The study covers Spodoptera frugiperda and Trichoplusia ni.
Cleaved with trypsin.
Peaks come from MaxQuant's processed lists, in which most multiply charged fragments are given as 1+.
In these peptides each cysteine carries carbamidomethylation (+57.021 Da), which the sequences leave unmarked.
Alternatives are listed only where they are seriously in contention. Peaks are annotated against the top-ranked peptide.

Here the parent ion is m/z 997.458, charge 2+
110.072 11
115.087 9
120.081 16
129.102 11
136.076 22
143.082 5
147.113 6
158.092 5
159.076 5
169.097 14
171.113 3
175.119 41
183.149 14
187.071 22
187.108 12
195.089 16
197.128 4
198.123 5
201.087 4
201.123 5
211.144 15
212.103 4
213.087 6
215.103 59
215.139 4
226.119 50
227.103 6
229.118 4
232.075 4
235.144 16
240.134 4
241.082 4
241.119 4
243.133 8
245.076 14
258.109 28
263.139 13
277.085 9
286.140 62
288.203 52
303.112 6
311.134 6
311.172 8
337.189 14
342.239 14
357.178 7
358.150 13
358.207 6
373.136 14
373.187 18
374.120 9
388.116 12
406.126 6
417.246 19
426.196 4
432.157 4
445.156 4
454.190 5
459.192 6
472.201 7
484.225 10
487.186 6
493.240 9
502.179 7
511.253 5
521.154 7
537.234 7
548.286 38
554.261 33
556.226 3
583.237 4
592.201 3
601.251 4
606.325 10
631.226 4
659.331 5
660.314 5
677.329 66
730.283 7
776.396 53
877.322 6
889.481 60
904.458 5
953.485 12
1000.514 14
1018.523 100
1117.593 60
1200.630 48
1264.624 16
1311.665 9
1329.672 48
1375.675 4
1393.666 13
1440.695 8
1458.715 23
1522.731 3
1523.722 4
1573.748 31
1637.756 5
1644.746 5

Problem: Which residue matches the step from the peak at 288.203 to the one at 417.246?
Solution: The gap is 129.043, which matches glutamate (E), residue mass 129.043.

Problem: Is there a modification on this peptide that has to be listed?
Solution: Yes, this peptide has oxidation on M8.

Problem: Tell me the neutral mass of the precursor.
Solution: It comes to 1992.901 Da, via (m/z − 1.00728) × 2.

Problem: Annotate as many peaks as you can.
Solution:
175.119,y1 +R
288.203,y2 +I
417.246,y3 +E
548.286,y4 +M
677.329,y5 +E
776.396,y6 +V
889.481,y7 +L
1018.523,y8 +E
1117.593,y9 +V
1264.624,y10 +M(+15.99)
1393.666,y11 +E
215.103,b2 +VD
286.140,b3 +A
357.178,b4 +A
472.201,b5 +D
601.251,b6 +E
730.283,b7 +E
877.322,b8 +M(+15.99)
158.092,y1-NH3
1000.514,y8-H2O
1200.630,y10-CH4SO
1329.672,y11-CH4SO
1458.715,y12-CH4SO
1573.748,y13-CH4SO
454.190,b5-H2O
583.237,b6-H2O
187.108,a2
115.087,internal AA-CO
143.082,internal AA
159.076,internal DA-CO
187.071,internal DA
201.123,internal VE-CO
215.139,internal EL-CO
229.118,internal VE
243.133,internal EL
245.076,internal DE
258.109,internal DAA
277.085,internal EM(+15.99)
373.136,internal DAAD
374.120,internal DEE
388.116,internal EEM(+15.99)-H2O
406.126,internal EEM(+15.99)
445.156,internal ADEE
521.154,internal DEEM(+15.99)

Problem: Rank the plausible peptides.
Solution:
1) VDAADEEM(+15.99)VELVEMEIR | 0.99

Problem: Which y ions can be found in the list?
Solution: y1, y2, y3, y4, y5, y6, y7, y8, y9, y10 and y11.

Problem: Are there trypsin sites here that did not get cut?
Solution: No.

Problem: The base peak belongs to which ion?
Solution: The m/z 1018.523 peak is y8, meaning the last 8 residues (ELVEMEIR), charge 1+.

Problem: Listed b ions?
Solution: b2, b3, b4, b5, b6, b7 and b8.